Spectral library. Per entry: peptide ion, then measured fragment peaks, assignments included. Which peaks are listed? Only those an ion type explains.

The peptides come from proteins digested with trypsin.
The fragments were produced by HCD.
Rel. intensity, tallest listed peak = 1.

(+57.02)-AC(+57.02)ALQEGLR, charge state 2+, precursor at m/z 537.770
• 84.044;0.10 Imm-E-H2O
• 86.096;0.41 Imm-L/I
• 101.071;1.00 a1
• 102.055;0.03 Imm-E
• 133.043;0.13 Imm-C(cam)
• 158.092;0.05 y1-NH3
• 175.118;0.19 y1
• 261.101;0.05 a2
• 288.203;0.03 y2
• 289.095;0.12 b2
• 345.160;0.03 int C(+57.02)AL
• 345.223;0.16 y3
• 360.133;0.08 b3
• 474.268;0.11 y4
• 584.315;0.03 y5-H2O
• 585.298;0.05 y5-NH3
• 602.324;0.13 y5
• 715.406;0.17 y6
• 786.444;0.24 y7
• 946.472;0.03 y8
Probability: 0.90